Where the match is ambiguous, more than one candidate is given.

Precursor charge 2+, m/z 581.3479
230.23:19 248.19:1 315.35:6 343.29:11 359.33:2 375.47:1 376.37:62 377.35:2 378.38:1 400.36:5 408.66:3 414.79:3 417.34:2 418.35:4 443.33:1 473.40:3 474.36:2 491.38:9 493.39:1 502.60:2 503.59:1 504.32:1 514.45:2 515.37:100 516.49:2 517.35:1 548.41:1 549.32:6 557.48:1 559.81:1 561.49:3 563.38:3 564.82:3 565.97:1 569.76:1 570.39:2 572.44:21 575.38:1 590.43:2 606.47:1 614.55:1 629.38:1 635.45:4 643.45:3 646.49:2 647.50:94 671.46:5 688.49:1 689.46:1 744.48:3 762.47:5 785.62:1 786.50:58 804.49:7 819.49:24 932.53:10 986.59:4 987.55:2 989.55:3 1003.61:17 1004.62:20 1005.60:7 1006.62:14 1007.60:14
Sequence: [TMT6plex]-LGDGVDK[TMT6plex]
Reliability: almost certain
Precursor error: +0.5 ppm
Share of listed intensity explained: 65%
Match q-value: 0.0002
Precursor neutral mass: 1160.681 Da
Order not shown by the fragments: G4-V5
Peak identities:
ion	m/z
a(1)	315.35
b(1)	343.29
y(1)	376.37
y(1) 13C	377.35
b(2)	400.36
y(2)-H2O	473.40
y(2)	491.38
b(3)	515.37
b(3) 13C	516.49
a(5)	643.45
y(4)	647.50
b(5)	671.46
y(5)-H2O	744.48
y(5)	762.47
b(6)	786.50
y(6)	819.49

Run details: Taxonomy: Homo sapiens. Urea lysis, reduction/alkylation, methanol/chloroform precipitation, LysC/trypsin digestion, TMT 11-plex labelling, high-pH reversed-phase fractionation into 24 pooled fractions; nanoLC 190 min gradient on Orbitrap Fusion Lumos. Sample details: run type: fraction series; strain: Jurkat; material: cells; health: T-cell acute lymphoblastic leukemia cell line; time: 4 hours; tmt channels: vehicle (DMSO) x3, ALV1 1 µM, ALV2 1 µM; fraction: 9. Protease: trypsin. Fragmentation by CID; spectra measured on Orbitrap Fusion Lumos. Fragment tolerance: 0.5 m/z.